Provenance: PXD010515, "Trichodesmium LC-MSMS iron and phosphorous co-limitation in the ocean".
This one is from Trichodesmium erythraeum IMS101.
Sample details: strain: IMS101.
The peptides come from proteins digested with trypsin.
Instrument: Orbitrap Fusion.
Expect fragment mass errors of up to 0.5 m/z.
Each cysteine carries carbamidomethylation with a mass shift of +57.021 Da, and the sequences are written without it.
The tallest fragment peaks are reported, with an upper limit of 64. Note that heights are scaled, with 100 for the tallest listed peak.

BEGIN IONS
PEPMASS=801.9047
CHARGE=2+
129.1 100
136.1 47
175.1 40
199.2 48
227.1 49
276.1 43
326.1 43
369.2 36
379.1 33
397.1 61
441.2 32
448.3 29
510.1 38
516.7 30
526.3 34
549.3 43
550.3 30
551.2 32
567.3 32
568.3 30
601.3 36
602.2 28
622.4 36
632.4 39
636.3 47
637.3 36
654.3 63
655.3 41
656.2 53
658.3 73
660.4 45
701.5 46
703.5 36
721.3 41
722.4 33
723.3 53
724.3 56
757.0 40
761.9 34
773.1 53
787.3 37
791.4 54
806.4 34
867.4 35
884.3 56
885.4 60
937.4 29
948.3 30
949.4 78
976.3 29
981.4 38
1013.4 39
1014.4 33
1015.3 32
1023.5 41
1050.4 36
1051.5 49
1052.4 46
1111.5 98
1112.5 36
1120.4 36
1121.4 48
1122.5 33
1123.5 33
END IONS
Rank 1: FKSEPENLGPDLEK
Chance of being right: 90%
Lower-ranked matches: -
Backbone bonds with an ion: 4 of 13
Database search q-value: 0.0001
Protein match: Probable cytosol aminopeptidase (pepA, Q11A96)
Residues: 147-160
Neutral mass: 1601.795 Da
Residues whose order the peaks leave open: F1-E4, P5-E6, N7-L8, P10-K14
Fragment annotation: y2 or b2 276.1, y5 601.3, y6 658.3, y8 885.4, y10 1111.5, y10 iso1 1112.5